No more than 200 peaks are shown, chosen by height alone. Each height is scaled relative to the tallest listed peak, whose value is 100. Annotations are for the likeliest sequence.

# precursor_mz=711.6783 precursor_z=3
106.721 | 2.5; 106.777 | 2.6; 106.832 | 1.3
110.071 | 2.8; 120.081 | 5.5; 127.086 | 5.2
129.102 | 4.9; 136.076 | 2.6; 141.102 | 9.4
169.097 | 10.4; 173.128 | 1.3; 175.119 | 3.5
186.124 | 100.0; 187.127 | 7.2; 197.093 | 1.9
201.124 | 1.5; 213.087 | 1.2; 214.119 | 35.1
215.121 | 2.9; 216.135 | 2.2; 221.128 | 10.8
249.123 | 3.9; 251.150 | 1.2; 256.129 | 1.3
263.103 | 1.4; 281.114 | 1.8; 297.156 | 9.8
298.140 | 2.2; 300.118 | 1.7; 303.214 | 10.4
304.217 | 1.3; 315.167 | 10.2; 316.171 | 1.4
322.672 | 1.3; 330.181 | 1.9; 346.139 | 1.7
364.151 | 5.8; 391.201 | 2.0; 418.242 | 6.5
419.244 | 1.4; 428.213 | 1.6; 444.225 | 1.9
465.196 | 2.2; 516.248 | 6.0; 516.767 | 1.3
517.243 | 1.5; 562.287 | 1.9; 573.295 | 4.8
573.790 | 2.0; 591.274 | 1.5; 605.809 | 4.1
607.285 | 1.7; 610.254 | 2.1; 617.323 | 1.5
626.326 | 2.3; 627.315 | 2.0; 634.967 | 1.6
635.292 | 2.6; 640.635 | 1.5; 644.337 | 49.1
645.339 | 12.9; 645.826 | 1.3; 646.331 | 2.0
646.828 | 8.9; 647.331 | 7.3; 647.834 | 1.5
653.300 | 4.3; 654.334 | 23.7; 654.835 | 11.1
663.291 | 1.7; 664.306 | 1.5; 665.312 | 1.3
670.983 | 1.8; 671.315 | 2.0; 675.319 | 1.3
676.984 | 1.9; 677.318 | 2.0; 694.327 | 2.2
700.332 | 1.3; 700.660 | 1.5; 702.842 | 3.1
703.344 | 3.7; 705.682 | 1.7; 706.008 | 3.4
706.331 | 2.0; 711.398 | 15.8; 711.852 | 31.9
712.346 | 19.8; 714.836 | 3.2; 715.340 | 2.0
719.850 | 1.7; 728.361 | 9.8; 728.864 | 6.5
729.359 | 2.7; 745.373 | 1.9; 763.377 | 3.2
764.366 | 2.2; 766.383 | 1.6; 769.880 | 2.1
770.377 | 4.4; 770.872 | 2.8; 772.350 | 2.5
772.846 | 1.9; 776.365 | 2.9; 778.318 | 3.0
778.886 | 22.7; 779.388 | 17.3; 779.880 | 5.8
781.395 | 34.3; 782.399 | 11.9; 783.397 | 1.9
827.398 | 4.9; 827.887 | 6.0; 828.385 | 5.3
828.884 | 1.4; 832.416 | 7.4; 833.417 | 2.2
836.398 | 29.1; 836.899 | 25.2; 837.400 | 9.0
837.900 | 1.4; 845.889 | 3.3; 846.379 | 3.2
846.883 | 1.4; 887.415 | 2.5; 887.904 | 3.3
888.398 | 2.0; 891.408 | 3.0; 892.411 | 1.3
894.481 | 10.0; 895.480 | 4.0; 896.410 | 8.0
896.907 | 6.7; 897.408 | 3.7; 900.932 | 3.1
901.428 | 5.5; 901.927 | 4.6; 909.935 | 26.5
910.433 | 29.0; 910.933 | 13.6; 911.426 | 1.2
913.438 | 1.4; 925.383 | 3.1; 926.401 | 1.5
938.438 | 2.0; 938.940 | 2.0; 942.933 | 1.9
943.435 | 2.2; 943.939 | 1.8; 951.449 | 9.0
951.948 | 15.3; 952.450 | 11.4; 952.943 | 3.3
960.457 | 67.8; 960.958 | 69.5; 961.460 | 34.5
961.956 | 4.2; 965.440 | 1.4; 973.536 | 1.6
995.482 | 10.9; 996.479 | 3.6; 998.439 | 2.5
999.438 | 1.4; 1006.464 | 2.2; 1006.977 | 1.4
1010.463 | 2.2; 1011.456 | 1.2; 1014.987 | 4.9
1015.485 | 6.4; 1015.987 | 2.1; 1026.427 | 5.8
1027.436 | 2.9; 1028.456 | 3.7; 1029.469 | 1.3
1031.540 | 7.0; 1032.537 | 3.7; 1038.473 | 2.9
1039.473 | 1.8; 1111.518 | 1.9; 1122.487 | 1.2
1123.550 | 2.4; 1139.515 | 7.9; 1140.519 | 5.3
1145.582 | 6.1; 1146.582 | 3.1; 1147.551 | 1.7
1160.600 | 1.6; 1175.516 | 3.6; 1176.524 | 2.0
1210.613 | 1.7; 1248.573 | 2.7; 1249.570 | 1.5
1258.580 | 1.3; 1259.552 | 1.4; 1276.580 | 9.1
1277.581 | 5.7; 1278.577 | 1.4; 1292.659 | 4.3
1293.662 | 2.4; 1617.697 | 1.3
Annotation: y2 = 303.214, y3 = 418.242, y5 = 644.337, y5++ = 322.672, y6 = 781.395, y6++ = 391.201, y7 = 894.481, y8 = 1031.540, y9 = 1145.582, y9++ = 573.295, y10 = 1292.659, y10++ = 646.828, y11++ = 728.361, y12++ = 778.886, y13++ = 836.398, y14++ = 909.935, y15++ = 960.457, y15+++ = 640.635, b2 = 214.119, b3 = 315.167, y1-H2O = 129.102, y5-H2O = 626.326, y5-NH3 = 627.315, y6-NH3 = 764.366, y11-NH3++ = 719.850, y12-H2O++ = 769.880, y12-NH3++ = 770.377, y13-H2O++ = 827.398, y13-NH3++ = 827.887, y14-H2O++ = 900.932, y15-H2O++ = 951.449, y15-NH3++ = 951.948, b2-NH3 = 197.093, b3-H2O = 297.156, b3-NH3 = 298.140, b4-H2O = 444.225, a2 = 186.124, precursor-NH3+++ = 706.008, int VT-CO = 173.128, int VT = 201.124, int TF-CO = 221.128, int TF = 249.123, int HI = 251.150, int FD = 263.103, int TFD-H2O = 346.139, int TFD = 364.151, int TFDT = 465.196, immonium H = 110.071, immonium F = 120.081, immonium Y = 136.076, a2 M+1 = 187.127, b2 M+1 = 215.121, y2 M+1 = 304.217, b3 M+1 = 316.171, y3 M+1 = 419.244, y5 M+1 = 645.339, y10++ M+1 = 647.331, y10++ M+2 = 647.834, y11++ M+1 = 728.864, y11++ M+2 = 729.359, y12-NH3++ M+1 = 770.872, y12++ M+1 = 779.388, y6 M+1 = 782.399, y6 M+2 = 783.397, y13-NH3++ M+1 = 828.385, y13-NH3++ M+2 = 828.884, y13++ M+1 = 836.899, y13++ M+2 = 837.400, y13++ M+3 = 837.900, y7 M+1 = 895.480, y14-H2O++ M+1 = 901.428, y14-H2O++ M+2 = 901.927, y14++ M+1 = 910.433, y14++ M+2 = 910.933, y15-NH3++ M+1 = 952.450, y15++ M+1 = 960.958, y15++ M+2 = 961.460, y15++ M+3 = 961.956, y8 M+1 = 1032.537, y9 M+1 = 1146.582, y10 M+1 = 1293.662
Proposed peptide: NVTFDTYFNHIHPEDRK
Chance of being right: 99%
Monoisotopic mass: 2132.0076 Da | Precursor error: +2.6 ppm | Intensity explained: 67% | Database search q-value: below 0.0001 | Taxon: Cellulophaga lytica

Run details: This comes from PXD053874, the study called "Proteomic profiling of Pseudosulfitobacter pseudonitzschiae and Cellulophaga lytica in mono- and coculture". Organisms in this study: Cellulophaga lytica and Pseudosulfitobacter pseudonitzschiae. The sample: material: cells from agar colonies; medium: RMAR agar (1.2% agar). Proteolysis was carried out with trypsin. These are HCD spectra acquired on Orbitrap Exploris 480.